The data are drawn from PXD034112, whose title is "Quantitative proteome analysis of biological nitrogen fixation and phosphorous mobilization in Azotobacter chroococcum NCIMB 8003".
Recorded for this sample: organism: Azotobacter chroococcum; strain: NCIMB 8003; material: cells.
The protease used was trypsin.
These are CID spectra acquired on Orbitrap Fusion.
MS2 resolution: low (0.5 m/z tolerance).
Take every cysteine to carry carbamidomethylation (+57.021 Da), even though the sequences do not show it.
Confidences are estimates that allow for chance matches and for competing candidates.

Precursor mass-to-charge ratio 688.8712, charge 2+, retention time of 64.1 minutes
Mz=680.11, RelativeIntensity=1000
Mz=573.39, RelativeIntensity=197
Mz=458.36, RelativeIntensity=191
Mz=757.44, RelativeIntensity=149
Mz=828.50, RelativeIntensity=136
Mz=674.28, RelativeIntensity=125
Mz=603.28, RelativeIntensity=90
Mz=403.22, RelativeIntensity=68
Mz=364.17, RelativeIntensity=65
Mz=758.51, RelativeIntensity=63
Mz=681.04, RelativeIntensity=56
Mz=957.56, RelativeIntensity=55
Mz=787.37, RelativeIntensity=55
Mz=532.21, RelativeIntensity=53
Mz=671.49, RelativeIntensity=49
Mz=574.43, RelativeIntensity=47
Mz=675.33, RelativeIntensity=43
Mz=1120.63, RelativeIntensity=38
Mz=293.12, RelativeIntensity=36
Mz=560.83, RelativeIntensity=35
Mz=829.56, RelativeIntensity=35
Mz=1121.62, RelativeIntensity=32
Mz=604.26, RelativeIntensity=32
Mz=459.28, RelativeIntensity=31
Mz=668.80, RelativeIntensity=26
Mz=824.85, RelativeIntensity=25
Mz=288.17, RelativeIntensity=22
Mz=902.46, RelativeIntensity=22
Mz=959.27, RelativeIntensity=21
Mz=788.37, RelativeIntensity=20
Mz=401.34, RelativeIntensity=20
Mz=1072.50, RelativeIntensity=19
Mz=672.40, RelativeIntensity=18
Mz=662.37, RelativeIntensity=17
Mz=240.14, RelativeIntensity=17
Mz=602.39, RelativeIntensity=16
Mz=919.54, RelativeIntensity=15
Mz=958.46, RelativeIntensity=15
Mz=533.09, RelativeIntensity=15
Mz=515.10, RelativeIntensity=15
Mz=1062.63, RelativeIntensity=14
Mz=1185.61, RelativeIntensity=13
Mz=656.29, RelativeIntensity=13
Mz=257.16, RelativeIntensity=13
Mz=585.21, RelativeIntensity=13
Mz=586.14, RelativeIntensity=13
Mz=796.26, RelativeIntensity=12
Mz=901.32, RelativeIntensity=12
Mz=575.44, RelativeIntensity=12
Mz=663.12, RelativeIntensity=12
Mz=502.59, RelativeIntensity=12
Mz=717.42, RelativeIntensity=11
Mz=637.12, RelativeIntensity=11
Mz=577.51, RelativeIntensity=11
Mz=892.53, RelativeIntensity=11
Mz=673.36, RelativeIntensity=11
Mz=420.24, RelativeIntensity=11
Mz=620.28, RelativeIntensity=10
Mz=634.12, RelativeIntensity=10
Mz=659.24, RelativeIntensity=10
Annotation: y2 +LR 288.17 | y3 +L 401.34 | y4 +G 458.36 | y5 +D 573.39 | y7 +AL 757.44 | y8 +A 828.50 | y9 +E 957.56 | y10 +Y 1120.63 | y10 2+ 560.83 | b3-NH3 403.22 | b4-NH3 532.21 | b5-NH3 603.28 | b6-NH3 674.28 | b7-NH3 787.37 | b8-NH3 902.46 | precursor-H2O 2+ 680.11 | y4 isotope 459.28 | b4-NH3 isotope 533.09 | y5 isotope 574.43 | b5-NH3 isotope 604.26 | b6-NH3 isotope 675.33 | y7 isotope 758.51 | b7-NH3 isotope 788.37 | y8 isotope 829.56 | y10 isotope 1121.62
Suggested sequence: QQYEAALDGLLR
Confidence: 99%
PTMs: none | Monoisotopic mass: 1375.7096 Da | Bonds covered: 8 of 11 | Order not fixed by the main ion series: A6-L7, L11-R12